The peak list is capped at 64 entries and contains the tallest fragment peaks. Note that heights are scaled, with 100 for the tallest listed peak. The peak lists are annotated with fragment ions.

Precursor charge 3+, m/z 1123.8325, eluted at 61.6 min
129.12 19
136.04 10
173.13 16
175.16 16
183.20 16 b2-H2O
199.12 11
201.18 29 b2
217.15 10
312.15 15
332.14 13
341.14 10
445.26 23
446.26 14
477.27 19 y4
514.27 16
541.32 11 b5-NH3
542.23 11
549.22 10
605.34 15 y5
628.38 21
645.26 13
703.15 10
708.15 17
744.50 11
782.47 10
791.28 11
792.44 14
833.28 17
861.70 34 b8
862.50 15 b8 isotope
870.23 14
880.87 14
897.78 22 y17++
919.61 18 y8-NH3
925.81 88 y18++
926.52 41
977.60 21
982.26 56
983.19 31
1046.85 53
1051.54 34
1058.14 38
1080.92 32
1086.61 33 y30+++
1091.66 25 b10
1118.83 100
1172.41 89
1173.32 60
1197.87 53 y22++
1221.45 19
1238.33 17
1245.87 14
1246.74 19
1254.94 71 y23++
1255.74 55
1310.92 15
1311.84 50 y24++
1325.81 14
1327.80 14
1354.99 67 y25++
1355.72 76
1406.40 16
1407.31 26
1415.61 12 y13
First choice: LSENNCSLDDWEIGAGHLSSSAFN(deam)SEKNESK [favoured]; LSEN(deam)NCSLDDWEIGAGHLSSSAFNSEKNESK [outside chance]
Same sequence; the site is what is uncertain.

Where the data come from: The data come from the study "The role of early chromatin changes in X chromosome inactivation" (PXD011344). The sample comes from Mus musculus. Recorded for this sample: strain: TX1072 female embryonic stem cell line or derived clone; material: embryonic stem cell nuclear extract; extract: anti-FLAG immunoprecipitation, on-bead digest. Protease: trypsin. Acquisition details: instrument Orbitrap Fusion, fragmentation HCD. Fragment m/z values are accurate only to about 0.5.